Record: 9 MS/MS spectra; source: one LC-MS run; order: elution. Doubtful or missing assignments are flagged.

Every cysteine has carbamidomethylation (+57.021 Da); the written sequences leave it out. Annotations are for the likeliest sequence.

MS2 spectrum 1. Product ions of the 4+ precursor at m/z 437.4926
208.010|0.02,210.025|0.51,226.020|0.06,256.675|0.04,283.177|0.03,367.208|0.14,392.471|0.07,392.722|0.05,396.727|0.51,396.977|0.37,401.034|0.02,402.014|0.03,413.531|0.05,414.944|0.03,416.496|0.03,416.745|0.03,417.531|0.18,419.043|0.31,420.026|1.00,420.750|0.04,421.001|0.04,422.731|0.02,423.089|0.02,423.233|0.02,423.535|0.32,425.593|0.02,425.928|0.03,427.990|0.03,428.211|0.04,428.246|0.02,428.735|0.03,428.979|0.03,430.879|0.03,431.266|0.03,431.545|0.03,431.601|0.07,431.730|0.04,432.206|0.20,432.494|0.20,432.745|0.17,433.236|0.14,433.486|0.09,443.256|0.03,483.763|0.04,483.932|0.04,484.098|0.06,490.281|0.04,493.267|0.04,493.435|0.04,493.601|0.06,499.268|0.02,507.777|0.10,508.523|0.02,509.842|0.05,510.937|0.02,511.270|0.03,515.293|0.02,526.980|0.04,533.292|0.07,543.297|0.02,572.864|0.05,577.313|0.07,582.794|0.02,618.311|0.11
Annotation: y_6++ (367.208); y_7++ (431.730); y_10++ (618.311); b_4++ (256.675); b_7++ (443.256); b_8++ (507.777); b_9++ (543.297); b_12+++ (490.281); b_8-NH3++ (499.268); parent-NH3++++ (433.236); parent-NH3++++ isotope (433.486)
Matches: {"AKRRPFEEAARRPY": "very likely, 90%"}
Organism: Chlamydomonas reinhardtii | Measured neutral mass: 1745.941 Da

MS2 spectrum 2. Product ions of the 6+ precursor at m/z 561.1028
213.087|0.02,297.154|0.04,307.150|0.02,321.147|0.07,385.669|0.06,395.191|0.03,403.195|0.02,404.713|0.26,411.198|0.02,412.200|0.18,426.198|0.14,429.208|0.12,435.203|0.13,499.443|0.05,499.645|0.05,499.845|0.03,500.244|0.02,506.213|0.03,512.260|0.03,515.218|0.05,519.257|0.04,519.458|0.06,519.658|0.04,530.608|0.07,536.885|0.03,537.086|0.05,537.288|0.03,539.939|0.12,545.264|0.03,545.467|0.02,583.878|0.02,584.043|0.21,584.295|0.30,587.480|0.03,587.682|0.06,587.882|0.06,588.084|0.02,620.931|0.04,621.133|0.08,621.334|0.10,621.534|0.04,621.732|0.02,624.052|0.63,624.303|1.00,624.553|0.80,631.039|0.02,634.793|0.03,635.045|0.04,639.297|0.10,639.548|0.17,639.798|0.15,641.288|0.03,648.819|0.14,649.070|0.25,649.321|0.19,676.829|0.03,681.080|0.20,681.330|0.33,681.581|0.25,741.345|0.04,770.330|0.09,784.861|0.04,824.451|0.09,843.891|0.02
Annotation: y_7++ (404.713); b_4 (429.208); b_6 (641.288); b_7 (770.330); b_14++ (784.861); y_11-NH3++ (639.798); b_3-H2O (297.154); b_4-H2O (411.198)
Matches: {"VQSNPDEVCPAGWKPGDKTM[+15.9949]KPDPKGSKEY": "toss-up, 60%"}
Measured neutral mass: 3360.573 Da

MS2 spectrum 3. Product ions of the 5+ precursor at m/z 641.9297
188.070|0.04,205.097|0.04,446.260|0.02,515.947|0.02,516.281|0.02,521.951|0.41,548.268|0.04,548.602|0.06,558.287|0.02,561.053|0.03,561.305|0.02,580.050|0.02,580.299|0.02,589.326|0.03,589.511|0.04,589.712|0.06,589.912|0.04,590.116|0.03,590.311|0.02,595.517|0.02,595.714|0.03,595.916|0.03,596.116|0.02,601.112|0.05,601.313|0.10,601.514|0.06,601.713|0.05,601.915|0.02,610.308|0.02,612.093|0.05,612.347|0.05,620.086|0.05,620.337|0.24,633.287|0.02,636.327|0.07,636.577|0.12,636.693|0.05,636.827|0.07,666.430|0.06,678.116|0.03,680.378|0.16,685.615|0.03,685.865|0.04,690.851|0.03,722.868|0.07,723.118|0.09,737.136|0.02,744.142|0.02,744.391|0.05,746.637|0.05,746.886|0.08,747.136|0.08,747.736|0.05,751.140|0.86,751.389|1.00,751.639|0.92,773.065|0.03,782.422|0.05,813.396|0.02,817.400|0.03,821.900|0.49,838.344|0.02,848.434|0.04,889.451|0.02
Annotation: y_1 (205.097); y_7 (889.451); y_12++ (782.422); y_12+++ (521.951); y_24^5 (589.511); b_14++ (821.900); b_14+++ (548.268); b_19+++ (773.065); b_14+++ isotope (548.602); y_24^5 isotope (589.712); y_24^5 2nd isotope (589.912); y_24^5 3rd isotope (590.116)
Matches: {"FDNRNNKQTPKSPDFRKKDDRTQALW": "toss-up, 60%"}
Measured neutral mass: 3204.612 Da

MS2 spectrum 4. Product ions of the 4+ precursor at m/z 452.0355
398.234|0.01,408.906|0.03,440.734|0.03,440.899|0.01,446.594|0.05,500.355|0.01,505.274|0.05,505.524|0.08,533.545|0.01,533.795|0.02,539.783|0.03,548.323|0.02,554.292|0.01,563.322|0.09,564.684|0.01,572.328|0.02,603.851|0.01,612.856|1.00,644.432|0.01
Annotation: y_4 (500.355); y_15+++ (564.684); b_10++ (548.323); b_11+++ (398.234)
Matches: {"LKRGNIGREAPLLRVL": "very likely, 90%"}
Organism: Chlamydomonas reinhardtii | Measured neutral mass: 1804.113 Da

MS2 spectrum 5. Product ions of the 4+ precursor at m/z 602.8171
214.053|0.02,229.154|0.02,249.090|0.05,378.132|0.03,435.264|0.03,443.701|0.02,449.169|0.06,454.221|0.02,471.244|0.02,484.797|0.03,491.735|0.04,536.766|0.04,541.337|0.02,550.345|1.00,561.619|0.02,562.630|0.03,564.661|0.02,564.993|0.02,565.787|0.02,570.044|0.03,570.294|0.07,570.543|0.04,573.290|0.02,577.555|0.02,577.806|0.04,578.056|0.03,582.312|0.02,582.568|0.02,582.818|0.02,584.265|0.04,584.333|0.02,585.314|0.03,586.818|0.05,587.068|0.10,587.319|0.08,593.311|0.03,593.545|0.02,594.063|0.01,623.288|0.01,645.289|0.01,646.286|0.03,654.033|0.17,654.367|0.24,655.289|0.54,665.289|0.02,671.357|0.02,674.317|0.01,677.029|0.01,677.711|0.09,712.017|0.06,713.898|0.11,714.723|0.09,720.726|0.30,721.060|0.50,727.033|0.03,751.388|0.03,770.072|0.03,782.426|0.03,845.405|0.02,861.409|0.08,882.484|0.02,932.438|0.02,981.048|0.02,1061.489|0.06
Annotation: y_9++ (550.345); y_12++ (713.898); y_13++ (782.426); y_15++ (882.484); y_17+++ (654.033); y_18+++ (677.711); y_19+++ (720.726); y_20++++ (577.555); b_2 (249.090); b_3 (378.132); b_4 (449.169); b_6 (645.289); b_8 (845.405); b_9++ (491.735); b_12++ (655.289); y_8-H2O++ (484.797); y_9-H2O++ (541.337); b_12-H2O++ (646.286); parent-CH4SO++++ (586.818); y_20++++ isotope (577.806); y_20++++ 2nd isotope (578.056); parent-CH4SO++++ isotope (587.068); parent-CH4SO++++ 2nd isotope (587.319); y_17+++ isotope (654.367); y_19+++ isotope (721.060)
Matches: {"TM[+15.9949]EAPVSLHPDDIRDEKVKVL": "very likely, 90%"}
Organism: Chlamydomonas reinhardtii | Measured neutral mass: 2407.239 Da

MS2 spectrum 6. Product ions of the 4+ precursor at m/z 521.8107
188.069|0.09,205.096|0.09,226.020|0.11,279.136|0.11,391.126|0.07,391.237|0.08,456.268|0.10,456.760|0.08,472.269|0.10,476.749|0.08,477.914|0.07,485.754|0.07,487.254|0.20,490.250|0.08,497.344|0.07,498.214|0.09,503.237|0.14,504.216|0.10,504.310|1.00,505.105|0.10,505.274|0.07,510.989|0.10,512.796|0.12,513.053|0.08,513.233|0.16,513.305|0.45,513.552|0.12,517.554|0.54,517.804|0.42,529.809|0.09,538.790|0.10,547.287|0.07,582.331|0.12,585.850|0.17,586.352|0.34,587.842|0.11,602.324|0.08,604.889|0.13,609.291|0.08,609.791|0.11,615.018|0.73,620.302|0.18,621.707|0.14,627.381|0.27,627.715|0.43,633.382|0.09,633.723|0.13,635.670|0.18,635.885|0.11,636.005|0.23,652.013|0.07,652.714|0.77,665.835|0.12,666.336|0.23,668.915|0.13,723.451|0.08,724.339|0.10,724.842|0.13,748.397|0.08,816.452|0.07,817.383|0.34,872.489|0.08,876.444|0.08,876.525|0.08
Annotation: y_1 (205.096); y_4 (505.274); y_5 (620.302); y_6 (748.397); y_9++ (538.790); y_15++ (872.489); y_16+++ (615.018); y_17+++ (652.714); b_11++ (604.889); b_12++ (668.915); b_16++ (876.525); b_17+++ (627.381); y_11-NH3++ (665.835); parent-NH3++++ (517.554); parent-NH3++++ isotope (517.804); b_17+++ isotope (627.715)
Matches: {"KIVLGLIRDSIQKDATKW": "near certain, 99%"}
Organism: Chlamydomonas reinhardtii | Measured neutral mass: 2083.214 Da

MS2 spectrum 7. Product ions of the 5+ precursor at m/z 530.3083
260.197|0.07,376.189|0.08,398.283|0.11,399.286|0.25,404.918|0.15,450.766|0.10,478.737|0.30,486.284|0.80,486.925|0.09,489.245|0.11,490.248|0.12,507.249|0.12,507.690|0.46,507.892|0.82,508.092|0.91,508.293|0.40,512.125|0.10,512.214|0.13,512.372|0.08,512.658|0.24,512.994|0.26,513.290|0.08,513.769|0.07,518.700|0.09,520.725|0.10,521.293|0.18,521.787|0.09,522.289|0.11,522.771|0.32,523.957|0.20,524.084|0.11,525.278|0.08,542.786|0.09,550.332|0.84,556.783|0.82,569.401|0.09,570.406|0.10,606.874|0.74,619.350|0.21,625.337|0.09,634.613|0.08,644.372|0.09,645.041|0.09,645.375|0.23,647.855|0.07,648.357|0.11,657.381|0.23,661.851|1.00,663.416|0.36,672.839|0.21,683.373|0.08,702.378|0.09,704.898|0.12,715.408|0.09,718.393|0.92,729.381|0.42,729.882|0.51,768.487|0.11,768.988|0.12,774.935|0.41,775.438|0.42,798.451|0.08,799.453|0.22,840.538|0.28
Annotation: y_5 (644.372); y_6 (715.408); y_8++ (450.766); y_9++ (486.284); y_10++ (550.332); y_11++ (606.874); y_11+++ (404.918); y_12++ (663.416); y_14++ (768.487); y_14+++ (512.658); b_7++ (478.737); b_8++ (507.249); b_9++ (556.783); b_11++ (661.851); b_12++ (718.393); b_13++ (774.935); b_17+++ (645.041); y_14+++ isotope (512.994); y_14++ isotope (768.988); b_13++ isotope (775.438)
Matches: {"VRNERWDGVPIIIKAGKALNERL": "very likely, 90%"}
Organism: Chlamydomonas reinhardtii | Measured neutral mass: 2646.505 Da

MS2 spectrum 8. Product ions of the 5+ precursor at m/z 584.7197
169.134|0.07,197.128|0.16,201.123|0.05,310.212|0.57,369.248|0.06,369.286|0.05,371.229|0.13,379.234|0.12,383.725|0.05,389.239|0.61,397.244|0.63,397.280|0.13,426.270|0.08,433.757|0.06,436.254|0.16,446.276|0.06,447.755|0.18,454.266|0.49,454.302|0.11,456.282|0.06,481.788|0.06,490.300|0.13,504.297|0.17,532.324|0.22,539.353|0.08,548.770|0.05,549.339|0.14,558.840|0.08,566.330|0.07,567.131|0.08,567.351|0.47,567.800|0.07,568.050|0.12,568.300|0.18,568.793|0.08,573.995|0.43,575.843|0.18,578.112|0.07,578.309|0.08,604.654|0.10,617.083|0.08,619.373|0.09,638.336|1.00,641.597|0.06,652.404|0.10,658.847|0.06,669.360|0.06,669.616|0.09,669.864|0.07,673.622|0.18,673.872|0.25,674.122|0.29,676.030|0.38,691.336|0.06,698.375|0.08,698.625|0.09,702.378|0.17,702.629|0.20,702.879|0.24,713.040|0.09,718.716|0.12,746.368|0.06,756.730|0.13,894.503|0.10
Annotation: y_4 (532.324); y_10++ (619.373); y_11+++ (446.276); y_15+++ (604.654); y_16+++ (638.336); y_17+++ (676.030); y_18+++ (718.716); y_19+++ (756.730); b_4 (456.282); b_6 (652.404); b_7++ (383.725); b_8 (894.503); b_8++ (447.755); b_9++ (504.297); a_2 (201.123)
Matches: {"LDKVPVNQITACEDVILKHVDPRLF": "very likely, 90%"}
Organism: Chlamydomonas reinhardtii | Measured neutral mass: 2918.562 Da

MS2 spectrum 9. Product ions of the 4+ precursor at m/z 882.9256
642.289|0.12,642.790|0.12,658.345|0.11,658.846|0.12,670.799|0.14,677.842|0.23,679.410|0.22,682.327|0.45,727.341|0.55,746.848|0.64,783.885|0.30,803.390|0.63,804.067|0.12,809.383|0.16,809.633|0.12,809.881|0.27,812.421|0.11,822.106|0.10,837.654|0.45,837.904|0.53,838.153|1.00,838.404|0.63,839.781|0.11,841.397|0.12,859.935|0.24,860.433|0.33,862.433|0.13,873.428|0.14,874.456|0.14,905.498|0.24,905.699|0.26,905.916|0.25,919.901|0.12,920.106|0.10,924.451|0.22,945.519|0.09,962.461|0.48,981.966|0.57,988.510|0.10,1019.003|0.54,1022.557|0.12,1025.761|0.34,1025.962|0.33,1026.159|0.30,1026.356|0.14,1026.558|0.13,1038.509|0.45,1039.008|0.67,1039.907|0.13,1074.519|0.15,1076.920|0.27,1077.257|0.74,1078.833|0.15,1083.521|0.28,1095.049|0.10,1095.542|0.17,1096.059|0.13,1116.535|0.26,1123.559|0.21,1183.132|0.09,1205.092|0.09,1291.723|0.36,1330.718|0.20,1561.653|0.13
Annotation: y_12++ (682.327); y_13++ (746.848); y_14++ (803.390); y_15++ (859.935); y_16++ (924.451); y_17++ (981.966); y_18++ (1038.509); y_19++ (1095.049); y_20++ (1123.559); y_21++ (1205.092); b_10++ (642.289); b_11++ (670.799); b_12++ (727.341); b_13++ (783.885); b_14++ (841.397); b_15++ (905.916); b_16++ (962.461); b_17++ (1019.003); b_18++ (1083.521); b_29+++ (1116.535); b_18-H2O++ (1074.519); b_10++ isotope (642.790); y_15++ isotope (860.433); y_18++ isotope (1039.008); y_19++ isotope (1095.542)
Matches: {"YM[+15.9949]RPQDALEYGIIDEIIEPNEDKAEKAAQY": "very likely, 90%"}
Organism: Chlamydomonas reinhardtii | Measured neutral mass: 3527.673 Da

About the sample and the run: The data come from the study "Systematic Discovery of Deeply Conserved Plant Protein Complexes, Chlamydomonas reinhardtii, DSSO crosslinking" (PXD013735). Organism: Chlamydomonas reinhardtii. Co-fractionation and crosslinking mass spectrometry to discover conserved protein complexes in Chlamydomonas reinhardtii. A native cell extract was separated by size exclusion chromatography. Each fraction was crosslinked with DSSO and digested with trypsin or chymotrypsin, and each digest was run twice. Recorded for this sample: run type: fraction series; strain: UTEX 90; material: whole-cell native extract; treatment: DSSO crosslinking (0.5 mM, 1 hour); extract: size exclusion chromatography fraction of native extract; fraction: SEC fraction 19. Digestion of the proteins employed chymotrypsin. MS instrument: Orbitrap Fusion Lumos | fragmentation: CID.